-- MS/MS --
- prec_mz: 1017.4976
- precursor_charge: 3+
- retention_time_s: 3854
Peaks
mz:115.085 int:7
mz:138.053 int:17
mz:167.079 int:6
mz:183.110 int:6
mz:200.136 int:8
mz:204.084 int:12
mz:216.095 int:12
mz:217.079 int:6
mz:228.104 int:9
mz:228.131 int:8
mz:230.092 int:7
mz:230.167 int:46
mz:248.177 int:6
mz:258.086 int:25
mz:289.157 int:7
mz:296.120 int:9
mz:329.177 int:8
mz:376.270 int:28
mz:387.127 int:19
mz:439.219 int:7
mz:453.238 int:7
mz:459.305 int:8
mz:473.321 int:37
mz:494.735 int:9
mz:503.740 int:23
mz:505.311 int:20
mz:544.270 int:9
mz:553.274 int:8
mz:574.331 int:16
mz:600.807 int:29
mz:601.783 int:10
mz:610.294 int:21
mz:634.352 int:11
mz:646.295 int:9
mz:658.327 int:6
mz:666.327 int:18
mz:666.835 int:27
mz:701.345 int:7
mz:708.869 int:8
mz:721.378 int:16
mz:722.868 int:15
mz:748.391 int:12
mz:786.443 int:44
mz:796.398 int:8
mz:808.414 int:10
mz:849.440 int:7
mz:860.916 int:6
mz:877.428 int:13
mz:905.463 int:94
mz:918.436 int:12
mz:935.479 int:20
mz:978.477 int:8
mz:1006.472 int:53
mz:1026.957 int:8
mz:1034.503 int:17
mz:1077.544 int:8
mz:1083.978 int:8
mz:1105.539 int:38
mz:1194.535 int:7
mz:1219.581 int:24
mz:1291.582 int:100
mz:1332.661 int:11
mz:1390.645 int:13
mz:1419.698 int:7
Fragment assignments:
376.27: y1+ +K[TMT6plex]
505.31: y2+ +E
634.35: y3+ +E
721.38: y4+ +S
808.41: y5+ +S
905.46: y6+ +P
453.24: y6++
1034.50: y7+ +E
1194.54: y8+ +C[Carbamidomethyl]
1291.58: y9+ +P
646.30: y9++
1390.65: y10+ +V
459.31: b2+ +TK[TMT6plex]
574.33: b3+ +D
748.39: b5+ +SS
877.43: b6+ +E
439.22: b6++
1006.47: b7+ +E
503.74: b7++
1105.54: b8+ +V
553.27: b8++
1219.58: b9+ +N
610.29: b9++
1332.66: b10+ +L
666.84: b10++
1419.70: b11+ +S
494.74: b7-H2O++
544.27: b8-H2O++
601.78: b9-NH3++
658.33: b10-NH3++
701.35: b11-H2O++
849.44: a6+
978.48: a7+
1077.54: a8+
200.14: int(NL-CO)
216.10: int(SQ)
217.08: int(SE)
228.13: int(NL)
230.09: int(PC[Carbamidomethyl]-CO)
258.09: int(PC[Carbamidomethyl])
329.18: int(LSQ)
387.13: int(PC[Carbamidomethyl]E)
230.17: intact tag
Interpretation: TK[TMT6plex]DSSEEVNLSQIVPC[Carbamidomethyl]EPSSEEK[TMT6plex]
Estimated confidence: 98%
Modified residues: a TMT 6/10/11-plex tag on K2, carbamidomethylation on C16 and a TMT 6/10/11-plex tag on K23 | Calculated mass: 3049.5167 Da | Share of listed intensity explained: 73% | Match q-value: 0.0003 | Protein: Spartin (Spart, Q8R1X6) | Residues whose order the peaks leave open: T1-K2, Q12-I13

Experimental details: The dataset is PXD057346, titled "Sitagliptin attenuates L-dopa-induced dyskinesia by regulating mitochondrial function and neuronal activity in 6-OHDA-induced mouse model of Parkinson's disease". The sample was sourced from Mus musculus. Experimental condition: run type: fraction series; material: striatum; mixed conditions: vehicle + L-dopa and sitagliptin + L-dopa; fraction: fraction 01. Enzyme: trypsin. Instrument: Orbitrap Exploris 240 (fragmentation by HCD).